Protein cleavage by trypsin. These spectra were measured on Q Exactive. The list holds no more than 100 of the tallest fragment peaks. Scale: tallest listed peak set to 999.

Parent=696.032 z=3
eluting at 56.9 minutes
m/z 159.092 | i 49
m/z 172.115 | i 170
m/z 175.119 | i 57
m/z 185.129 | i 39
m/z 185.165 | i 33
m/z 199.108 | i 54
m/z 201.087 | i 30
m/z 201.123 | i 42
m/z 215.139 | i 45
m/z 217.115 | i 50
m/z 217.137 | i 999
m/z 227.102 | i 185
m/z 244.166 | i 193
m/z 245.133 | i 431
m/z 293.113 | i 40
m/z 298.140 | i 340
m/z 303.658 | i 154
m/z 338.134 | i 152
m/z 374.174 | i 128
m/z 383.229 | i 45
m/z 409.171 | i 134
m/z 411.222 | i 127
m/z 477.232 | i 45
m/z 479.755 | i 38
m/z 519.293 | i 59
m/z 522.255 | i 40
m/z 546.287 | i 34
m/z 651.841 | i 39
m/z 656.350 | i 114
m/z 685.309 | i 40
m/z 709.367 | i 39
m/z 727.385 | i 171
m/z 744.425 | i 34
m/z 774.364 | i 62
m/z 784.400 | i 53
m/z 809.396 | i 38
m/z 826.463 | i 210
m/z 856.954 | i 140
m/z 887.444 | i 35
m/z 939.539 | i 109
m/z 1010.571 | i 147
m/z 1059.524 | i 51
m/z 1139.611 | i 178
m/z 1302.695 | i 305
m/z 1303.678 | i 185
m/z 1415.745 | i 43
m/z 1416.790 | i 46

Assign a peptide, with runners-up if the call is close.
MLEPEAIYEAIVAHFQPK
Confidence: 99%

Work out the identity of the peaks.
244.17 = y2, 519.29 = y4, 656.35 = y5, 727.39 = y6, 826.46 = y7, 939.54 = y8, 1010.57 = y9, 1139.61 = y10, 1302.70 = y11, 651.84 = y11++, 1415.75 = y12, 856.95 = y15++, 245.13 = b2, 374.17 = b3, 784.40 = b7, 217.14 = a2, 185.13 = int AI, 199.11 = int EP-CO, 201.09 = int EA, 227.10 = int EP, 293.11 = int YE, 298.14 = int PEA, 411.22 = int PEAI, 477.23 = int EAIY